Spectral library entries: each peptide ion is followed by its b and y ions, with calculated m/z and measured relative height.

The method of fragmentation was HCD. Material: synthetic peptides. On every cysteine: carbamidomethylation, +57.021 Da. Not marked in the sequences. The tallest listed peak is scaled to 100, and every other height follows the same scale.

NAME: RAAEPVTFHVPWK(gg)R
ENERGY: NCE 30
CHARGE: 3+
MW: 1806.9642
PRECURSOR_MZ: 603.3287
m=350.698 i=5 (y4++)
m=363.201 i=3 (b7++)
m=400.232 i=2 (y5++)
m=428.225 i=7 (b4)
m=468.762 i=4 (y6++)
m=505.264 i=44 (b9++)
m=542.296 i=1 (y7++)
m=554.799 i=15 (b10++)
m=592.820 i=1 (y8++)
m=603.336 i=100 (y3)
m=624.346 i=5 (b6)
m=690.880 i=1 (y10++)
m=700.389 i=86 (y4)
m=725.394 i=10 (b7)
m=799.457 i=16 (y5)
m=872.462 i=36 (b8)
m=936.516 i=6 (y6)
m=1009.521 i=3 (b9)
m=1083.585 i=2 (y7)
m=1108.590 i=2 (b10)

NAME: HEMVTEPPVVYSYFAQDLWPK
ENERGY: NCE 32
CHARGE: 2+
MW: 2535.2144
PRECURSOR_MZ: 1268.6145
m=147.113 i=5 (y1)
m=244.166 i=59 (y2)
m=267.109 i=70 (b2)
m=398.149 i=44 (b3)
m=430.245 i=17 (y3)
m=497.218 i=61 (b4)
m=543.329 i=8 (y4)
m=560.279 i=4 (b10++)
m=598.265 i=20 (b5)
m=658.356 i=5 (y5)
m=727.308 i=100 (b6)
m=786.414 i=7 (y6)
m=824.361 i=10 (b7)
m=857.452 i=8 (y7)
m=905.464 i=19 (y15++)
m=1004.520 i=5 (y8)
m=1020.482 i=14 (b9)
m=1119.550 i=13 (b10)
m=1167.583 i=4 (y9)
m=1254.615 i=10 (y10)
m=1282.614 i=9 (b11)
m=1417.679 i=12 (y11)
m=1516.747 i=8 (y12)
m=1615.816 i=4 (y13)
m=1712.868 i=9 (y14)
m=1809.921 i=65 (y15)
m=1938.964 i=6 (y16)
m=1993.900 i=3 (b17)

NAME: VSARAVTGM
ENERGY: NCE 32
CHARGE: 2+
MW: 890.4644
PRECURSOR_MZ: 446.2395
m=150.058 i=86 (y1)
m=187.108 i=11 (b2)
m=207.080 i=44 (y2)
m=308.127 i=10 (y3)
m=414.246 i=17 (b4)
m=485.283 i=23 (b5)
m=584.352 i=35 (b6)
m=685.399 i=34 (b7)
m=705.371 i=45 (y7)
m=742.421 i=39 (b8)
m=792.403 i=100 (y8)

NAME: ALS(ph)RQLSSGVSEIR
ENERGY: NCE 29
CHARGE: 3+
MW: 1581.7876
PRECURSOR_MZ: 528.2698
m=175.119 i=7 (y1)
m=185.128 i=6 (b2)
m=252.642 i=4 (y4++)
m=288.203 i=22 (y2)
m=302.177 i=3 (y5++)
m=318.647 i=3 (b5++)
m=374.203 i=3 (y7++)
m=375.189 i=3 (b6++)
m=417.246 i=11 (y3)
m=417.719 i=1 (y8++)
m=418.705 i=3 (b7++)
m=490.732 i=2 (b9++)
m=504.278 i=100 (y4)
m=603.346 i=18 (y5)
m=616.341 i=3 (y11++)
m=636.286 i=16 (b5)
m=660.367 i=55 (y6)
m=699.840 i=8 (y12++)
m=747.400 i=66 (y7)
m=749.371 i=8 (b6)
m=834.432 i=40 (y8)
m=947.516 i=1 (y9)
m=980.456 i=7 (b9)

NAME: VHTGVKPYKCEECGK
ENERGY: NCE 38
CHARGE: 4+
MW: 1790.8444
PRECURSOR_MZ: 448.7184
m=147.113 i=17 (y1)
m=204.134 i=34 (y2)
m=237.135 i=100 (b2)
m=338.182 i=13 (b3)
m=364.165 i=52 (y3)
m=390.835 i=12 (y9+++)
m=391.644 i=1 (y6++)
m=395.204 i=41 (b4)
m=455.691 i=19 (y7++)
m=493.208 i=23 (y4)
m=494.272 i=8 (b5)
m=519.246 i=2 (y13+++)
m=537.223 i=19 (y8++)
m=549.254 i=6 (b14+++)
m=585.750 i=32 (y9++)
m=622.250 i=20 (y5)
m=649.797 i=6 (y10++)
m=727.842 i=2 (y12++)
m=778.366 i=2 (y13++)
m=782.281 i=53 (y6)
m=910.376 i=26 (y7)
m=1073.439 i=14 (y8)
m=1170.492 i=11 (y9)